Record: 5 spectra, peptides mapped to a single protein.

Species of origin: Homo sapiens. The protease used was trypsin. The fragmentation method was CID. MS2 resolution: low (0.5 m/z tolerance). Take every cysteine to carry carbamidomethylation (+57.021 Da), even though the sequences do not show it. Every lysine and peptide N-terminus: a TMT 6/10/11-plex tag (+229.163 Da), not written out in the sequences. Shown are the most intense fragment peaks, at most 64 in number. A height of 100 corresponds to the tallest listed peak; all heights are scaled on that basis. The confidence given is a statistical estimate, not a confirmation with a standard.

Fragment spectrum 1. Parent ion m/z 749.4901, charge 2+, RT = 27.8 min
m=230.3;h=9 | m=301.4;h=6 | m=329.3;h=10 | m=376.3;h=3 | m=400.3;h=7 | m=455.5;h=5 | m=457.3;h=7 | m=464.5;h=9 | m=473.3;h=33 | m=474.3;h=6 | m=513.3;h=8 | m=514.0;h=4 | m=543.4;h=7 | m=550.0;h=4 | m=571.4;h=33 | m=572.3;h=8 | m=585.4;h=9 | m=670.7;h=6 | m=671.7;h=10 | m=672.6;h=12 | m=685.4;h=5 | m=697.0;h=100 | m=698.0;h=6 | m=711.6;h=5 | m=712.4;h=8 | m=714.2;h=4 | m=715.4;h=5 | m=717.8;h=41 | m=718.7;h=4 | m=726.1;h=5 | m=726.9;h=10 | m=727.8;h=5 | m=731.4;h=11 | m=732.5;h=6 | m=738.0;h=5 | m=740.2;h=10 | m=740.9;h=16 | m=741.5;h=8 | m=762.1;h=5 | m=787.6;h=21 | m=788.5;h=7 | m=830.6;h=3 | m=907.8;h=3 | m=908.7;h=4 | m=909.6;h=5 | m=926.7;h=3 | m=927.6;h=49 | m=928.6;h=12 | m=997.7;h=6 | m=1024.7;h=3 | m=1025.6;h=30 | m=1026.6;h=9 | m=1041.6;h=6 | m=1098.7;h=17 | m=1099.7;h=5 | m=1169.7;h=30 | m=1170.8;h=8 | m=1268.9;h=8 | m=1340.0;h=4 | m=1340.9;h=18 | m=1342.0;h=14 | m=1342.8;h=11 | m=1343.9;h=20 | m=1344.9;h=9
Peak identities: a1+ at 301.4, b1+ at 329.3, y1+ at 376.3, b2+ at 400.3, b3+ at 457.3, y4++ at 464.5, y2+ at 473.3, y2+ isotope at 474.3, b6++ at 513.3, a4+ at 543.4, y6++ at 550.0, b4+ at 571.4, b4+ isotope at 572.3, y7++ at 585.4, y3+ at 830.6, y4-H2O+ at 909.6, y4+ at 927.6, y4+ isotope at 928.6, a6+ at 997.7, y5-NH3+ at 1024.7, b6+ at 1025.6, b6+ isotope at 1026.6, y5+ at 1041.6, y6+ at 1098.7, y6+ isotope at 1099.7, y7+ at 1169.7, y7+ isotope at 1170.8
Call: VAGNPKPK
Certainty: confident

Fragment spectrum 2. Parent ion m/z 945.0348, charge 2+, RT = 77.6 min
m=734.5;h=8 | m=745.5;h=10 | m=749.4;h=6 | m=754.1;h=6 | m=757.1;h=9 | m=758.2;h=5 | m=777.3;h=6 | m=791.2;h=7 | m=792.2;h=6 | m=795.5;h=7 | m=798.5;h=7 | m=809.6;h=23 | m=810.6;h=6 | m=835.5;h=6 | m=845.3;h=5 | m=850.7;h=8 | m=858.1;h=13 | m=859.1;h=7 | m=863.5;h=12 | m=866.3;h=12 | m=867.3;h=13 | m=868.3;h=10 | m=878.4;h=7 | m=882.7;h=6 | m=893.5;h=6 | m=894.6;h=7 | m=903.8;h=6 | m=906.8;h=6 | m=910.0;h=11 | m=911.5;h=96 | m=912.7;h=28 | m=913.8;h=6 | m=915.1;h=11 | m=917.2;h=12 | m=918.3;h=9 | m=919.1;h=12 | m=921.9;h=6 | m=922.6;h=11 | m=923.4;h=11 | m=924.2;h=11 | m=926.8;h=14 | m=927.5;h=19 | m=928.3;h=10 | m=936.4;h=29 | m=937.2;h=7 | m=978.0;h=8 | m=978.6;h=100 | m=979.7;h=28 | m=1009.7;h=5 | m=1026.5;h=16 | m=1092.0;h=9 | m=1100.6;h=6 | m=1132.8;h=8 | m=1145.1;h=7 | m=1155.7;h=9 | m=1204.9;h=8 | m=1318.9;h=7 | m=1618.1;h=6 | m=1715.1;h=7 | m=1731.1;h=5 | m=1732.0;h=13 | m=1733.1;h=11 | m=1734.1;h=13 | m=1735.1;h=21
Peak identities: b2+ at 734.5, b9++ at 745.5, y11++ at 757.1, y7+ at 798.5, b10++ at 809.6, a3+ at 835.5, b11++ at 858.1, b3+ at 863.5, y8-H2O+ at 893.5, y8-NH3+ at 894.6, y8+ at 911.5, y8+ isotope at 912.7, b4+ at 978.6, b4+ isotope at 979.7, y9+ at 1026.5, y10+ at 1155.7, b6+ at 1204.9, b7+ at 1318.9, b10+ at 1618.1, b11+ at 1715.1
Call: FKEDLLNNGQPR
Certainty: confident

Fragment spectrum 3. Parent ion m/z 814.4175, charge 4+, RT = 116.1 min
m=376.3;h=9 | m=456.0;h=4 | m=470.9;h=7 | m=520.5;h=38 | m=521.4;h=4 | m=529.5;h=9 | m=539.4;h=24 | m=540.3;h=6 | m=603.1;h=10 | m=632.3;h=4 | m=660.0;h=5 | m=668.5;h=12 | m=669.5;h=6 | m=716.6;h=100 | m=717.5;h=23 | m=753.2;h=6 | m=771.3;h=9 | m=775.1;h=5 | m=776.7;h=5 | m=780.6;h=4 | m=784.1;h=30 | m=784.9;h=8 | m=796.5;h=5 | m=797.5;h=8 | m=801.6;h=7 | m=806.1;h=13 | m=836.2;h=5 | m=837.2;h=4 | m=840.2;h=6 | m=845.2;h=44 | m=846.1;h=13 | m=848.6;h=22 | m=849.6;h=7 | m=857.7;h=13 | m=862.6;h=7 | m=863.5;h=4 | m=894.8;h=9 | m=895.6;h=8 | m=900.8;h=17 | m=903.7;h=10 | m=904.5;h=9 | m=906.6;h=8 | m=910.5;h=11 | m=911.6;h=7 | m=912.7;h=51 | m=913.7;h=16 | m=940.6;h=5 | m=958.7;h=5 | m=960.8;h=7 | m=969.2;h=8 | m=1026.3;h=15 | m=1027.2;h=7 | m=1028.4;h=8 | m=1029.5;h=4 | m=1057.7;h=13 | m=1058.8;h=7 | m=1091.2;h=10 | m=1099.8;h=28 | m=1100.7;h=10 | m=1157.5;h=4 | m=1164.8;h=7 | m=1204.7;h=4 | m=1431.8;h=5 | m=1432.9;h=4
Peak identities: y1+ at 376.3, y5++ at 456.0, b9++ at 529.5, y2+ at 539.4, y2+ isotope at 540.3, b10++ at 603.1, y3+ at 668.5, y3+ isotope at 669.5, b12++ at 716.6, b13++ at 780.6, y11++ at 784.1, y4+ at 796.5, b14++ at 845.2, y12++ at 848.6, y13-H2O++ at 903.7, y5+ at 910.5, y5+ isotope at 911.6, y13++ at 912.7, b8-H2O+ at 940.6, b8+ at 958.7, y14++ at 969.2, y15++ at 1026.3, b9+ at 1057.7, b9+ isotope at 1058.8, y16++ at 1099.8, b10+ at 1204.7, b12+ at 1431.8, b12+ isotope at 1432.9
Call: LLGADSATVFNIQEPEEETANQEYK
Certainty: confident

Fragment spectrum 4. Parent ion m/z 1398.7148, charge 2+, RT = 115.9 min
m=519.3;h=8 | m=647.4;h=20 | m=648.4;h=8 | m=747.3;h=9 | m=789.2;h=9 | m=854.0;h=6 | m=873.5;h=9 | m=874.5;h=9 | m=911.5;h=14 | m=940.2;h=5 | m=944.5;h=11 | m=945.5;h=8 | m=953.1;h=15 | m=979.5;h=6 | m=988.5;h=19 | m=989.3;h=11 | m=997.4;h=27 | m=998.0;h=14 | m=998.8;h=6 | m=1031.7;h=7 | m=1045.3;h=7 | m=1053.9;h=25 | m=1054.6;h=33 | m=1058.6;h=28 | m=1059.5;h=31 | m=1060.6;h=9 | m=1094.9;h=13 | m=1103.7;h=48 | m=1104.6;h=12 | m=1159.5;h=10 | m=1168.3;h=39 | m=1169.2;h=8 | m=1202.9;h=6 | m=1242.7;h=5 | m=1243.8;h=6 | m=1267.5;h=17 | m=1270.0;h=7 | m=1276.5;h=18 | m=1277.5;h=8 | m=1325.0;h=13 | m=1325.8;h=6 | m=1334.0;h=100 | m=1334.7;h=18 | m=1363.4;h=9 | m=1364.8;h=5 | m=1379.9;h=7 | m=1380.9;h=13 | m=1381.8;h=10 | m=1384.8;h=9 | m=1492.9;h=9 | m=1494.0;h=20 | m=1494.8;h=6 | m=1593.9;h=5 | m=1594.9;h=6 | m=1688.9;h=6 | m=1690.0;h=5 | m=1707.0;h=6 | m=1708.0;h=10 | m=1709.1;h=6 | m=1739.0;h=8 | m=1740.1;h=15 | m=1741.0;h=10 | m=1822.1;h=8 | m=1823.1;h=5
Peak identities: b3+ at 519.3, b4+ at 647.4, b4+ isotope at 648.4, b14++ at 854.0, b6+ at 873.5, b7+ at 944.5, b7+ isotope at 945.5, b8+ at 1058.6, b10+ at 1242.7, b11+ at 1379.9, b12+ at 1492.9, b13+ at 1593.9, b14-H2O+ at 1688.9, b14+ at 1707.0, y16+ at 1739.0
Call: AAFQPEANPSHLTLNTALVESEDL
Certainty: confident

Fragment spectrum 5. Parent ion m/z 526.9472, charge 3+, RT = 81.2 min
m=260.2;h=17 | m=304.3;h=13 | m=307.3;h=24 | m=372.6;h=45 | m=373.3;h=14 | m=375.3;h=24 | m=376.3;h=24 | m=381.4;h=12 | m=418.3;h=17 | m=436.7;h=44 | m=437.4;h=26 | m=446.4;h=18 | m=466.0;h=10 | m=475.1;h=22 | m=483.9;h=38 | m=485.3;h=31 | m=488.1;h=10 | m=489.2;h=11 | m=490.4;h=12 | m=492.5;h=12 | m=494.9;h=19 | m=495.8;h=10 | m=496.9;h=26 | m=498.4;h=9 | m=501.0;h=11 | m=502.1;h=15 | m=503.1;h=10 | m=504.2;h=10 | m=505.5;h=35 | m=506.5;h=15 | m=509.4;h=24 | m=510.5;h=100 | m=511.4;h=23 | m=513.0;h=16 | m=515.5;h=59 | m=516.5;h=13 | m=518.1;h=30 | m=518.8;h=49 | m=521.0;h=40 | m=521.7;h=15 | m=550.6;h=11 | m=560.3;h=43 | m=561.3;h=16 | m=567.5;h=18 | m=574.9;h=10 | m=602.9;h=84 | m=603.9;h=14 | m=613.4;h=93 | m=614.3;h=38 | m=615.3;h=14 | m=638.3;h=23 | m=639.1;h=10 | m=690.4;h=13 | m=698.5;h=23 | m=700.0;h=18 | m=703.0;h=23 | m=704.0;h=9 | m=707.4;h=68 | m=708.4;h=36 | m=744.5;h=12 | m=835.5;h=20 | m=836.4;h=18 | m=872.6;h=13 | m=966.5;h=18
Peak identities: y2+ at 304.3, y3+ at 375.3, y7++ at 418.3, b6++ at 436.7, y4+ at 446.4, y8++ at 483.9, b3+ at 485.3, b7++ at 510.5, precursor-H2O+++ at 521.0, y5+ at 560.3, y5+ isotope at 561.3, b8++ at 567.5, b9++ at 602.9, b4+ at 613.4, b4+ isotope at 614.3, b10++ at 638.3, y6-NH3+ at 690.4, b11++ at 703.0, y6+ at 707.4, y6+ isotope at 708.4, b5+ at 744.5, y7+ at 835.5, y8+ at 966.5
Call: AALQMQFNAAER
Certainty: confident

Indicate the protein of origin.
Palladin (PALLD, Q8WX93).

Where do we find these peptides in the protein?
AALQMQFNAAER (597-608), FKEDLLNNGQPR (914-925), LLGADSATVFNIQEPEEETANQEYK (936-960), VAGNPKPK (1024-1031), AAFQPEANPSHLTLNTALVESEDL (1360-1383).

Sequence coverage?
81 of its 1383 residues (6%).